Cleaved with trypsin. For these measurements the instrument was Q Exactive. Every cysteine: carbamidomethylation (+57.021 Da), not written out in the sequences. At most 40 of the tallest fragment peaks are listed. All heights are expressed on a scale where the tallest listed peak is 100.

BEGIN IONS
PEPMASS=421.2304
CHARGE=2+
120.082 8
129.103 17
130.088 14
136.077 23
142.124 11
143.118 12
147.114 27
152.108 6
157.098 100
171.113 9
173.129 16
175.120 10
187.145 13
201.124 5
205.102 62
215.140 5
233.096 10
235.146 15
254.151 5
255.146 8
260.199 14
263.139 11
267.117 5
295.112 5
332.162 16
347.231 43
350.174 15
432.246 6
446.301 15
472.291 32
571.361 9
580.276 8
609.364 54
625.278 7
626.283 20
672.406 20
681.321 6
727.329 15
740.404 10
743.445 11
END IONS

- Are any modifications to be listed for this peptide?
  No.

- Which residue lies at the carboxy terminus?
  K = lysine.

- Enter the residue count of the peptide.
  Residue count: 7.

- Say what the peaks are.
  147.114 is y1 +K | 260.199 is y2 +L | 347.231 is y3 +S | 446.301 is y4 +V | 609.364 is y5 +Y | 740.404 is y6 +M | 233.096 is b2 +TM | 129.103 is y1-H2O | 130.088 is y1-NH3 | 215.140 is y4-NH3++ | 205.102 is a2 | 332.162 is internal YVS-H2O | 350.174 is internal YVS | 136.077 is Y immonium

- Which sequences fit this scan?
  #1 TMYVSLK, probability 0.99

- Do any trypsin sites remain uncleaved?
  No.

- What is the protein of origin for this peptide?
  Glutathione S-transferase L3 (GSTL3, Q9LZ06), residues 133 to 139 (other genes whose proteins hold it: 3).

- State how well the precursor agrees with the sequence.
  m/z (calc) = 421.2280; error = +5.6 ppm.

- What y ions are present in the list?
  y1, y2, y3, y4, y5 and y6.